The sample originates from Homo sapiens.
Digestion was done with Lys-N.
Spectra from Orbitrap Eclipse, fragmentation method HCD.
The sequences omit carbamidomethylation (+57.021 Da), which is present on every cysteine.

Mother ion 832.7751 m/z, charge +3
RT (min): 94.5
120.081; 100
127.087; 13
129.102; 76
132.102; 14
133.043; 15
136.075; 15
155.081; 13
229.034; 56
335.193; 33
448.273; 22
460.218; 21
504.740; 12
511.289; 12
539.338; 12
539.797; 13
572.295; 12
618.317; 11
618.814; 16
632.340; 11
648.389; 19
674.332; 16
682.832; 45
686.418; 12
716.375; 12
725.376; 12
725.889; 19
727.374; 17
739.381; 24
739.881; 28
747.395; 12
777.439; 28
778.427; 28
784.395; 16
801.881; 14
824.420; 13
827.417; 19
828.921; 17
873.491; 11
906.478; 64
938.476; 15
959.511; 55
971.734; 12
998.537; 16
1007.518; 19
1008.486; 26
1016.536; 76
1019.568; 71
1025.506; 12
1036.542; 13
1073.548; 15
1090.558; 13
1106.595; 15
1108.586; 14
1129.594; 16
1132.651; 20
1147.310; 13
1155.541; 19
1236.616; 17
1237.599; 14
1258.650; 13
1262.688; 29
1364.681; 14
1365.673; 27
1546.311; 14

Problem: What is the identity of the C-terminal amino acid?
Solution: K (lysine).

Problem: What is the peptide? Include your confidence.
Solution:
#1 KKTSQIGESFEEILEETVISTK - almost certain, 99%

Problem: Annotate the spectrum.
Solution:
335.193  y3
448.273  y4
648.389  y6
777.439  y7
906.478  y8
1019.568  y9
1132.651  y10
129.102  b2^2
686.418  b6
959.511  b9
1106.595  b10
618.317  b11^2
1364.681  b12
682.832  b12^2
739.381  b13^2
674.332  b12-NH3^2
120.081  immonium F
618.814  b11^2+i
739.881  b13^2+i

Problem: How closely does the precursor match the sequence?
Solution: Against the calculated m/z of 832.7742, the error is +1.1 ppm.

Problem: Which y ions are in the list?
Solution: y3, y4, y6, y7, y8, y9 and y10.

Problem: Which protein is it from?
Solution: Alpha-internexin (INA, Q16352), residues 461 to 482.